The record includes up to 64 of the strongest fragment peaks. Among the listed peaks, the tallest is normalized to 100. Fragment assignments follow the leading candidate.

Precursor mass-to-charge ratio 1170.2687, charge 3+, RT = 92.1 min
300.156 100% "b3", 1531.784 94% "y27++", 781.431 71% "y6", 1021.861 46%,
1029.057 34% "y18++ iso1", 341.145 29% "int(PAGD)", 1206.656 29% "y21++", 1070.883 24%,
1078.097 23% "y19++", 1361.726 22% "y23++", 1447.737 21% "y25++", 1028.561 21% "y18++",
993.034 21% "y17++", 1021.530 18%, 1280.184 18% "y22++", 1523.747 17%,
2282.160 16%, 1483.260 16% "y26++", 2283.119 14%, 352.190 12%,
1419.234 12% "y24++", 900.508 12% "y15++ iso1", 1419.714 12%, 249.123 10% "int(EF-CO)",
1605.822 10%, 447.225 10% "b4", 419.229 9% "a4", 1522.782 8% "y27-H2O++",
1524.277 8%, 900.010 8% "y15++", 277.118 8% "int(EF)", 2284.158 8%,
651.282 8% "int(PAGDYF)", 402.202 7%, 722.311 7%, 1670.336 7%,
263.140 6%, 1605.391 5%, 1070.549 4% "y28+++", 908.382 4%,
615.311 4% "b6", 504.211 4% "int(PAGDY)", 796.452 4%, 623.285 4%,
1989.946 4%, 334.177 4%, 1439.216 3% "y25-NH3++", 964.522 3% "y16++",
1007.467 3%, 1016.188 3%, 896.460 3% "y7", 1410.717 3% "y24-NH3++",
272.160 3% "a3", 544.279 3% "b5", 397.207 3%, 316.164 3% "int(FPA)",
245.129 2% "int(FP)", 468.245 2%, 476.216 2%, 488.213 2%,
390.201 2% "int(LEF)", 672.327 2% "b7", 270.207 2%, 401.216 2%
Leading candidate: GLEFPAGDYFAWVAGEAHTVRPIKDHLINER
Reliability: 0.99
Elemental formula: C161H238N44O45
Theoretical neutral mass: 3507.7688 Da
Precursor mass error: +4.4 ppm
Intensity explained: 71%
Bonds covered: 15 of 30
Source protein: Iron-chelator utilization protein (MXAN_3639, Q1D697)
Residues: 216-246
Precursor neutral mass: 3507.784 Da
Order not shown by the fragments: G1-E3, A11-W12, A17-K24, H26-R31

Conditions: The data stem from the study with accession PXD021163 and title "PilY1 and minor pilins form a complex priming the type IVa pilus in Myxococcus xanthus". The sample material stems from Myxococcus xanthus DK 1622. Recorded for this sample: strain: DK1622 derivative. Proteins were cut into peptides with trypsin. Analysis was carried out on Q Exactive.